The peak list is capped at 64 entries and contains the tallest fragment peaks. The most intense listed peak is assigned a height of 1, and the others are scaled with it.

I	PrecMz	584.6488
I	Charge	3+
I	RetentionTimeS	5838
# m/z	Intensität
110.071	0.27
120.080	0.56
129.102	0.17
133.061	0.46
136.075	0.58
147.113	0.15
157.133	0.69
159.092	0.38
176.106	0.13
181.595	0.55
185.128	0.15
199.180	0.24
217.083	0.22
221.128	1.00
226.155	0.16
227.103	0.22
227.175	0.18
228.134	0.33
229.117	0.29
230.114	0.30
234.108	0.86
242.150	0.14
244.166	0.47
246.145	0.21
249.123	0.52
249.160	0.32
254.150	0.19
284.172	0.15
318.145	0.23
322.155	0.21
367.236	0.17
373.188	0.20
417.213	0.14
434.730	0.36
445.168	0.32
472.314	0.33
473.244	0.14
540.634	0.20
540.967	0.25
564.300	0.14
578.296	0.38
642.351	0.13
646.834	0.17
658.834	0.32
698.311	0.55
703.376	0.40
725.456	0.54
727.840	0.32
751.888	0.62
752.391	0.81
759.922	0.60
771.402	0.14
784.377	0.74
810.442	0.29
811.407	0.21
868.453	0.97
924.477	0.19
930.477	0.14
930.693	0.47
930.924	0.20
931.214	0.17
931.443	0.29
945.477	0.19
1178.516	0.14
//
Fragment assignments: {"133.061": "y1", "234.108": "y2", "945.477": "b8", "473.244": "b8++", "646.834": "b11++", "703.376": "b12++", "759.922": "b13++", "810.442": "b14++", "217.083": "y2-NH3", "564.300": "b10-H2O++", "120.080": "imm F", "136.075": "imm Y"}
Candidate: RKPVEGYDISFLITN
Est. probability: 85%
Modified residues: none | Theoretical neutral mass: 1750.9254 Da | Precursor mass error: -0.5 ppm | Explained intensity: 21% | Bonds covered: 5 of 14 | Source protein: Actin-related protein 2/3 complex subunit 4 (ARPC4, P59998) | Specificity: one end was not made by the enzyme | Residues whose order the peaks leave open: R1-D8, I9-F11

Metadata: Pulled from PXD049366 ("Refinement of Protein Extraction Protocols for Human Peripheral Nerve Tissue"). The sample analysed here came from Homo sapiens. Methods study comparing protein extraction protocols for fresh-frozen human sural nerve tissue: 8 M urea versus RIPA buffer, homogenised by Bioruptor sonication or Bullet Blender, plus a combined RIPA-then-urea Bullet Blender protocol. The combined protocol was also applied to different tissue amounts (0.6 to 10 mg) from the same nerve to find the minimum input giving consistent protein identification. Sample conditions: material: sural nerve tissue, fresh frozen; extract: RIPA buffer then 8 M urea, Bullet Blender; dose: 10000 µg tissue. The digesting enzyme was trypsin. Fragmentation was carried out by HCD, with Orbitrap Eclipse as the instrument.